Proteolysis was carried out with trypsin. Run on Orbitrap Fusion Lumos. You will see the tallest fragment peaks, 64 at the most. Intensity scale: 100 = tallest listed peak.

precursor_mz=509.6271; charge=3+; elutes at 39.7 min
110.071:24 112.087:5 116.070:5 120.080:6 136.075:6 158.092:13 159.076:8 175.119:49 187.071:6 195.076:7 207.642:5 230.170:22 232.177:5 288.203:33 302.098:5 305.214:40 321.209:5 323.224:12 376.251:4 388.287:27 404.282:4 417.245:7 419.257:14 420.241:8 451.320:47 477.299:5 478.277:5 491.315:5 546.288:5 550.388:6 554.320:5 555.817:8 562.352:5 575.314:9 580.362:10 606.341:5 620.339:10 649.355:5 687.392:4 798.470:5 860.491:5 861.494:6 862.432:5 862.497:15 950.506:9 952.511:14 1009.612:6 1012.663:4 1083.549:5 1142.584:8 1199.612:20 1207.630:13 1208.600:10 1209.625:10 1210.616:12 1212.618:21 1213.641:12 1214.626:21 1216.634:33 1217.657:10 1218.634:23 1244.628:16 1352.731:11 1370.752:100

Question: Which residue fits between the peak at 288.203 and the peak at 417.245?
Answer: Difference 129.042, in line with glutamate (E) (residue mass 129.043).

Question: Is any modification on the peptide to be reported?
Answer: Yes - a TMTpro tag on the N-terminus and a TMTpro tag on K2.

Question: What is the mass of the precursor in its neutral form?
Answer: Computed: 1525.859 Da. Method: (m/z − 1.00728) × 3.

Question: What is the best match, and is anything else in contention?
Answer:
  (+304.21)-DK(+304.21)EEEIR [high, 98%]

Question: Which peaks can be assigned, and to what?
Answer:
imm(R-NH3): 112.087
y1-NH3: 158.092
y1: 175.119
y2: 288.203
intact tag: 305.214
y3: 417.245
b1: 420.241
y4: 546.288
y6 2+: 554.320
b4 2+: 555.817
b5 2+: 620.339

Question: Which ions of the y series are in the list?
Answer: y1, y2, y3, y4 and y6.

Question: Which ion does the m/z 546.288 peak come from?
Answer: The peak at m/z 546.288 is the ion y4, which here means the last 4 residues (EEIR), charge 1+.

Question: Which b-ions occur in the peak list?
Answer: b1, b4 and b5.